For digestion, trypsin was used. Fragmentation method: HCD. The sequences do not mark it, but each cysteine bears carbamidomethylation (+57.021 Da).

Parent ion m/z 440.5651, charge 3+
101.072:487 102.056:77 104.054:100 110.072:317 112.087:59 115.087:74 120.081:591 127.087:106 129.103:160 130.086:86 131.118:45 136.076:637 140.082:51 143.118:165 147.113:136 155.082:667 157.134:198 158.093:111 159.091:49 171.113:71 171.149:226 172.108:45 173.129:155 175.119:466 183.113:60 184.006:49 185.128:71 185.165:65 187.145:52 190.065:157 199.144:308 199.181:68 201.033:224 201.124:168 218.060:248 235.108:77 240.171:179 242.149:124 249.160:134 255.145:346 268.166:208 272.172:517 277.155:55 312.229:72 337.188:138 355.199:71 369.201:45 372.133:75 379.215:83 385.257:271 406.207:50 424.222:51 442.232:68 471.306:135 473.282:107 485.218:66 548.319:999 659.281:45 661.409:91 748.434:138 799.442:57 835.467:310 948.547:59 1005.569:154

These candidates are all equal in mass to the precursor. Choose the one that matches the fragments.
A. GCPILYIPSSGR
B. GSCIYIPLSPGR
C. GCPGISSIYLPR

Result: C, GCPGISSIYLPR. Matched b and y ions by option: 4 for A, 1 for B and 13 for C.

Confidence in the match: 0.99
Explained peaks:
175.119 y1
272.172 y2
385.257 y3
548.319 y4
661.409 y5
748.434 y6
835.467 y7
948.547 y8
1005.569 y9
218.060 b2
372.133 b4
485.218 b5
659.281 b7
158.093 y1-NH3
255.145 y2-NH3
190.065 a2
127.087 internal PG-CO
143.118 internal GI-CO
155.082 internal PG
171.113 internal GI
173.129 internal IS-CO
183.113 internal IS-H2O
201.124 internal IS
249.160 internal IY-CO
268.166 internal PGI
277.155 internal IY
355.199 internal PGIS
442.232 internal PGISS
112.087 R-NH3 immonium
136.076 Y immonium